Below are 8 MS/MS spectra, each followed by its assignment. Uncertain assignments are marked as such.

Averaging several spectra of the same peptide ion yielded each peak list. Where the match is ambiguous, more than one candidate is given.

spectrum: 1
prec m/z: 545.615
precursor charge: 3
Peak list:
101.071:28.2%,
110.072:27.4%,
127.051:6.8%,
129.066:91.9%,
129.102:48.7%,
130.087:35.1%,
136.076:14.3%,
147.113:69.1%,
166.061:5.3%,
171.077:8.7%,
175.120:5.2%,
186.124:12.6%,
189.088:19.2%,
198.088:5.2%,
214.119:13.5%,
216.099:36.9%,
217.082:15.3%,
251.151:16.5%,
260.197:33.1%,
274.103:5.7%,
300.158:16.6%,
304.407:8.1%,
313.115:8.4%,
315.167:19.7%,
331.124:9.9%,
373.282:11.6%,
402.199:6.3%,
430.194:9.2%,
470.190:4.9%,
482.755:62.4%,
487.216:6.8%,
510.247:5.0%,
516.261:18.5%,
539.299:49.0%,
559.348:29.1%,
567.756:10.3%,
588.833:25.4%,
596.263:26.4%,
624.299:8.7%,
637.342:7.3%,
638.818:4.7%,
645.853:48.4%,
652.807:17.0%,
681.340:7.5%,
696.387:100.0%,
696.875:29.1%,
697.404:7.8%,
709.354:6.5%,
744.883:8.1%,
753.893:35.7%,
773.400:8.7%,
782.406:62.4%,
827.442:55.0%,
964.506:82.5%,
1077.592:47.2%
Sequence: AGN[+0.9840]TNVIHMHGELLK (confidence 60%); or AGNTN[+0.9840]VIHMHGELLK (confidence 40%)
Localization is not certain.
Protein's organism: Escherichia coli
Peak labels (top candidate):
a(2)	101.071
immonium H	110.072
b(2)	129.066
y(1)-18	129.102
y(1)-17	130.087
y(1)	147.113
NV-28 internal	186.124
N[+0.9840]T-28 internal	189.088
NV internal	214.119
a(3)	216.099
N[+0.9840]T internal	217.082
IH internal	251.151
y(2)	260.197
GN[+0.9840]T internal	274.103
GEL internal	300.158
N[+0.9840]TN-18 internal	313.115
TNV internal	315.167
N[+0.9840]TN internal	331.124
y(3)	373.282
N[+0.9840]TNV internal	430.194
y(8)^2+	482.755
y(9)^2+	539.299
y(5)	559.348
y(10)^2+	588.833
y(11)-17^2+	637.342
y(11)^2+	645.853
y(13)^2+	753.893
y(14)-18^2+	773.400
y(14)^2+	782.406
y(7)	827.442
y(8)	964.506
y(9)	1077.592

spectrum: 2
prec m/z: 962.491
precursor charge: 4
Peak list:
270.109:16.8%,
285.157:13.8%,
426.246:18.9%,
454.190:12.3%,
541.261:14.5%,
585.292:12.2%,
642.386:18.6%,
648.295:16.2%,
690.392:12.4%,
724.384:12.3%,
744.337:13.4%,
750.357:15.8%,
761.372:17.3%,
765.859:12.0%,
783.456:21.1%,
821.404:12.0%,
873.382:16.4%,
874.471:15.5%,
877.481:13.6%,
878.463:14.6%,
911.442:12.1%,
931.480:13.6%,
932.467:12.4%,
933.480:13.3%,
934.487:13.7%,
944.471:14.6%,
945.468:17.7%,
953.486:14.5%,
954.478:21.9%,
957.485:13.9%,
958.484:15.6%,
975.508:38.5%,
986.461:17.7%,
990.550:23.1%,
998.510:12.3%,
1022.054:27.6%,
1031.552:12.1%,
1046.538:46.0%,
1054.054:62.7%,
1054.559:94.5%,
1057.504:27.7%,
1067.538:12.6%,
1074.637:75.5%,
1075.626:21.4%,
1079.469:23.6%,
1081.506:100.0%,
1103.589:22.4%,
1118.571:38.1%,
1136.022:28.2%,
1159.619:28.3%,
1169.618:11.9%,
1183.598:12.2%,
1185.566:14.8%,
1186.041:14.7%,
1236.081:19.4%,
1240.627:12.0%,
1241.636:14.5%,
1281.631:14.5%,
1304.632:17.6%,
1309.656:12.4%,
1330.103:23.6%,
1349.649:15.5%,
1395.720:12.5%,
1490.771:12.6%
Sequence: AC[+57.0215]LNDAVELAPGDTTLVPTGLAIHIADPSLAAM[+15.9949]M[+15.9949]LPR (confidence 90%)
Modifications: carbamidomethylation on C2, oxidation on M33 and oxidation on M34
Protein's organism: Escherichia coli
Stretches of unproven order: A1-V7, P11-L16, P18-I25, A26-D27, P28-S29, A32-R37
Peak labels:
PGD internal	270.109
PGDTTL internal	585.292
b(7)	744.337
y(6)	750.357
y(7)	821.404
b(8)	873.382
y(8)	934.487
y(28)^3+	954.478
b(9)	986.461
y(20)-64^2+	1022.054
y(20)^2+	1054.054
y(10)-64	1054.559
b(10)	1057.504
y(21)^2+	1103.589
y(10)	1118.571
y(12)-64	1240.627
y(12)-64 isotope	1241.636
y(12)	1304.632
y(25)-18^2+	1309.656
y(27)^2+	1395.720
y(14)-64	1490.771

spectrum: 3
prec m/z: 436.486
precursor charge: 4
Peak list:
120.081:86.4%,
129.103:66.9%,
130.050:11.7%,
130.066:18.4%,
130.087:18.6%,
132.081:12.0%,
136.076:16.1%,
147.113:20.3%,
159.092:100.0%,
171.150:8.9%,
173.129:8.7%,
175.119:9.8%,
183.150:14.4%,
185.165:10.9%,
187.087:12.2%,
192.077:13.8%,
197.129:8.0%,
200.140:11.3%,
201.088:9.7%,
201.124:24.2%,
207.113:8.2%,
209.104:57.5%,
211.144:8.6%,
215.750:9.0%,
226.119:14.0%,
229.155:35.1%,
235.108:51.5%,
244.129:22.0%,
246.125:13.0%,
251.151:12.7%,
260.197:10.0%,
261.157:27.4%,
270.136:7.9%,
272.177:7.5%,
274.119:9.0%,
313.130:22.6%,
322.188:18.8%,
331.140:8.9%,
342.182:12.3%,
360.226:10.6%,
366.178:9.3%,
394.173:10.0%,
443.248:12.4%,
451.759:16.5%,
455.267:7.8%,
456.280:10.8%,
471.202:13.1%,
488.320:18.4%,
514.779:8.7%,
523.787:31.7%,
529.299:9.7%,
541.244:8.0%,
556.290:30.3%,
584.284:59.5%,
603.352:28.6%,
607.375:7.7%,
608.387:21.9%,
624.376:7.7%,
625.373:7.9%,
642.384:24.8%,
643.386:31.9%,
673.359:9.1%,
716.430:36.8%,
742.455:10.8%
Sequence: AHIDFLGSWLDKVNK (confidence 99%)
Modifications: none
Stretches of unproven order: A1-H2, D4-F5, G7-S8
Peak labels:
immonium F	120.081
y(1)-18	129.103
y(1)-17	130.087
y(1)	147.113
immonium W	159.092
b(2)	209.104
y(2)-17	244.129
SW-28 internal	246.125
HI internal	251.151
y(2)	261.157
SW internal	274.119
GSW-18 internal	313.130
b(3)	322.188
GSW internal	331.140
y(3)	360.226
HID internal	366.178
y(7)-17^2+	443.248
y(7)^2+	451.759
LDKV internal	456.280
y(4)	488.320
y(9)-18^2+	514.779
y(9)^2+	523.787
a(5)	556.290
b(5)	584.284
y(5)	603.352
y(6)	716.430

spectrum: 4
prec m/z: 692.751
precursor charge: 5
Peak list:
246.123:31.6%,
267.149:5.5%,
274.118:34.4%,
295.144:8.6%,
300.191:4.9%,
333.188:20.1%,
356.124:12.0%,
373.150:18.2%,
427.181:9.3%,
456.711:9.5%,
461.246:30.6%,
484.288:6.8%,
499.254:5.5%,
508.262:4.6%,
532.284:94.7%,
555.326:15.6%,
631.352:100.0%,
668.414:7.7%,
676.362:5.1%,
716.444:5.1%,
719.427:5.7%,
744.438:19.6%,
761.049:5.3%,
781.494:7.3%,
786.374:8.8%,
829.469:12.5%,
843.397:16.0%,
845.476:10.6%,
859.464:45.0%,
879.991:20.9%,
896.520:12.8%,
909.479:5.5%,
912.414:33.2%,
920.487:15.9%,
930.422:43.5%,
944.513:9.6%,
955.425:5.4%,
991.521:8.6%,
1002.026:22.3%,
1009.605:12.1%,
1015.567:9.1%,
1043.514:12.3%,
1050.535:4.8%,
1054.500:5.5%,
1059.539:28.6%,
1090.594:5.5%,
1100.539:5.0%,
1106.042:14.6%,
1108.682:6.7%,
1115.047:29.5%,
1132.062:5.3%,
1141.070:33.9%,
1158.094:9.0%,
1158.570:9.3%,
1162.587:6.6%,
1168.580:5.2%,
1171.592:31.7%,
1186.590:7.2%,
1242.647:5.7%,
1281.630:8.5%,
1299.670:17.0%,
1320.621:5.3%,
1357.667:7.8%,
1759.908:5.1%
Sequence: AGTVRDDAGSLGGYLNLTHTSSGLWADIVAQGTR (confidence 90%)
Modifications: none
Stretches of unproven order: A1-A8, G13-Y14, L15-A26, G32-R34
Peak labels:
y(3)	333.188
WAD internal	373.150
b(10)-18^2+	456.711
y(4)	461.246
y(5)	532.284
y(6)	631.352
y(7)	744.438
b(8)	786.374
b(9)	843.397
y(8)	859.464
b(10)-18	912.414
b(10)	930.422
b(11)	1043.514
b(12)	1100.539
y(22)-18^2+	1171.592
b(14)	1320.621

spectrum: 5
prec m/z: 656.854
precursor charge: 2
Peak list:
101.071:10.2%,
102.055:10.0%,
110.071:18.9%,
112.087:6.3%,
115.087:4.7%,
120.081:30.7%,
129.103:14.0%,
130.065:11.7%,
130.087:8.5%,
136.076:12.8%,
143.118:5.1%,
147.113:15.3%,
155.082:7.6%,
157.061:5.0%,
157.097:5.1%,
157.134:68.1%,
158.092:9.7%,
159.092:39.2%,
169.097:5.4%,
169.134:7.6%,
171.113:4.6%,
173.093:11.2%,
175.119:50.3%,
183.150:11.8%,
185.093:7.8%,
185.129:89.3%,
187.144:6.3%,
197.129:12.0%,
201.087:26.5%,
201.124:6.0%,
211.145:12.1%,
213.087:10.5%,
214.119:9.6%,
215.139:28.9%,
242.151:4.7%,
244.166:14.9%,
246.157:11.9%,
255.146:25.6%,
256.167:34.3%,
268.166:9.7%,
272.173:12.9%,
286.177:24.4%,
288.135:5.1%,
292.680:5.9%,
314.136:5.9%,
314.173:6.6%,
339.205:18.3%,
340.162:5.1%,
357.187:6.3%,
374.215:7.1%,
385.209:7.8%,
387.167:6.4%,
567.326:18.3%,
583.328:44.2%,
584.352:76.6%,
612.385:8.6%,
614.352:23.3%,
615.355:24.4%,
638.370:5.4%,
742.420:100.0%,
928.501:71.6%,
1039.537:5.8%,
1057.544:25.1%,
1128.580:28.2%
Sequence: ALAEWSAPIQAR (confidence 99%)
Modifications: none
Protein's organism: Escherichia coli
Stretches of unproven order: A1-L2, S6-A7, P8-I9
Peak labels:
immonium Q	101.071
immonium E	102.055
immonium R-17	112.087
a(2)	157.134
y(1)-17	158.092
immonium W	159.092
AP internal	169.097
AE-28 internal	173.093
y(1)	175.119
PI-28 internal	183.150
b(2)	185.129
AE internal	201.087
PI internal	211.145
IQ internal	242.151
y(2)	246.157
b(3)	256.167
LAE internal	314.173
PIQ internal	339.205
y(3)-17	357.187
y(3)	374.215
b(4)	385.209
AEW internal	387.167
y(5)-17	567.326
y(5)	584.352
y(7)	742.420
y(8)	928.501
y(9)-18	1039.537
y(9)	1057.544
y(10)	1128.580

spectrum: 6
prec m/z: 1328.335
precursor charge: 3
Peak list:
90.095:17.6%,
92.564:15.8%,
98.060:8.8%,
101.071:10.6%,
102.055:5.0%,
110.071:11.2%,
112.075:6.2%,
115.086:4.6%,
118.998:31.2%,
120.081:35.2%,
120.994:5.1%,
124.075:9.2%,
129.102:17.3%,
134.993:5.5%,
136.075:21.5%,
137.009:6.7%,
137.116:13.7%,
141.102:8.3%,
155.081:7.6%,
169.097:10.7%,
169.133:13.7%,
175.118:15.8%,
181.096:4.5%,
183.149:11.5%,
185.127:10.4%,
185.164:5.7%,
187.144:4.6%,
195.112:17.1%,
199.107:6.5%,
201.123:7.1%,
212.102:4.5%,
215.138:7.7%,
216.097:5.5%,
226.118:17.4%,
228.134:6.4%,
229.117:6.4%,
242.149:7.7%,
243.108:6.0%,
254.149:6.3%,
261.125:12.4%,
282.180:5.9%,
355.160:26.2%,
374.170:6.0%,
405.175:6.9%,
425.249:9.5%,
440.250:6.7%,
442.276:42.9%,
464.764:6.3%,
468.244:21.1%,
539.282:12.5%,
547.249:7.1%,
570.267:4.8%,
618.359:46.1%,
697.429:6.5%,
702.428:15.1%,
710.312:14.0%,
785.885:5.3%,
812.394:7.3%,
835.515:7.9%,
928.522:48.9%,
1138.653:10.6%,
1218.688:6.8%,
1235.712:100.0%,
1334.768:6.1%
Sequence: AAFEQYPQEIAC[+57.0215]IIVEPVAGNMNCVPPLPEFLPGLR (confidence 90%)
Modifications: carbamidomethylation on C12
Protein's organism: Escherichia coli
Stretches of unproven order: A1-Q5, P7-C24, P27-L28, P29-E30, F31-L32, P33-L35
Peak labels:
immonium Q	101.071
immonium E	102.055
a(2)	115.086
immonium F	120.081
immonium Y	136.075
PG internal	155.081
y(1)	175.118
IA internal	185.127
PP internal	195.112
VE-28 internal	201.123
PQ internal	226.118
VAG internal	228.134
VE internal	229.117
AGN internal	243.108
YP internal	261.125
PQE internal	355.160
PEF internal	374.170
FEQ internal	405.175
y(4)-17	425.249
y(4)	442.276
y(8)^2+	464.764
PQEI internal	468.244
PQEIA internal	539.282
b(5)	547.249
PVAGNM internal	570.267
y(11)^2+	618.359
y(6)	702.428
b(6)	710.312
y(8)	928.522
y(10)	1138.653
y(11)-17	1218.688
y(11)	1235.712
y(12)	1334.768

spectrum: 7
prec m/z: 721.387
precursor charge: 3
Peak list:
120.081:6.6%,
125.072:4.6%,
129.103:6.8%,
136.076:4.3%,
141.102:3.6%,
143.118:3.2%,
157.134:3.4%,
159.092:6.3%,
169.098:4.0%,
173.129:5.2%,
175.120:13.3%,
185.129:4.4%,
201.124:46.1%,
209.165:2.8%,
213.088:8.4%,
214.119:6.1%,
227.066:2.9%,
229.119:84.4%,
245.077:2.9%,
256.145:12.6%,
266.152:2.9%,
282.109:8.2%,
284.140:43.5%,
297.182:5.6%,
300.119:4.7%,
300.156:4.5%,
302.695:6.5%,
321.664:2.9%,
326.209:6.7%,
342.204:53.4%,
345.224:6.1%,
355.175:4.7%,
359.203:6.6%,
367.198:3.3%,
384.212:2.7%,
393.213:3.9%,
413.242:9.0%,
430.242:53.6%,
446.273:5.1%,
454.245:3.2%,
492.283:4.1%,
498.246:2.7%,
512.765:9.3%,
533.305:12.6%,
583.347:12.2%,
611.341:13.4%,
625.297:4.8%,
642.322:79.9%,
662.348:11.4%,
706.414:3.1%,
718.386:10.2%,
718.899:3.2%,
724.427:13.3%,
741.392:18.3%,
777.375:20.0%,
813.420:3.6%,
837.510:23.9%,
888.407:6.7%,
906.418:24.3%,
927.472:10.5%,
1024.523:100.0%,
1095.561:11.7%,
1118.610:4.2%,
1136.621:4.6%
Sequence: ADRNLRDLLAPWVPDAPSR (confidence 99%)
Modifications: none
Protein's organism: Escherichia coli
Stretches of unproven order: A1-L9, P14-D15, P17-S18
Peak labels:
AP-28 internal	141.102
LA-28 internal	157.134
immonium W	159.092
AP internal	169.098
y(1)	175.120
LA internal	185.129
DL-28 internal	201.124
PD internal	213.088
DL internal	229.119
PW-28 internal	256.145
PW internal	284.140
y(6)^2+	321.664
DLL internal	342.204
APW internal	355.175
y(3)	359.203
DLLA internal	413.242
y(4)	430.242
APWV internal	454.245
y(9)^2+	512.765
y(6)-17	625.297
y(6)	642.322
y(7)	741.392
y(8)	927.472
y(9)	1024.523
y(10)	1095.561

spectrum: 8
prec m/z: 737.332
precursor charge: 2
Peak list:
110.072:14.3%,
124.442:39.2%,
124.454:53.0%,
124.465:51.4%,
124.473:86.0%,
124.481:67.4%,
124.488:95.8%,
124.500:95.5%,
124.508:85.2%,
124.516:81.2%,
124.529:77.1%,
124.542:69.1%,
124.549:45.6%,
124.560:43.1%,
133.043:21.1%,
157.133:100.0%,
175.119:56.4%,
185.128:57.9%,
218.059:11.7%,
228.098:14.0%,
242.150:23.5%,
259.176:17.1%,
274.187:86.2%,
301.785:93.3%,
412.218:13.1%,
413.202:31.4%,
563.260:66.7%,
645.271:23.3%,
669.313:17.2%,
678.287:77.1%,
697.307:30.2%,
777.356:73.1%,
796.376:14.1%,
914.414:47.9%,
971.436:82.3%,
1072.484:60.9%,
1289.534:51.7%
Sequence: ALGC[+57.0215]TGHVDC[+57.0215]EVR (confidence 99%)
Modifications: carbamidomethylation on C4 and carbamidomethylation on C10
Protein's organism: Escherichia coli
Stretches of unproven order: A1-L2, C10-E11
Peak labels:
immonium H	110.072
immonium C(cam)	133.043
a(2)	157.133
y(1)	175.119
b(2)	185.128
GC[+57.0215] internal	218.059
b(3)	242.150
y(2)	274.187
y(4)	563.260
y(11)^2+	645.271
a(7)	669.313
y(5)	678.287
b(7)	697.307
y(6)	777.356
b(8)	796.376
y(7)	914.414
y(8)	971.436
y(9)	1072.484
y(11)	1289.534

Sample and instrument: Material from Escherichia coli was analysed. Fragmentation technique: HCD.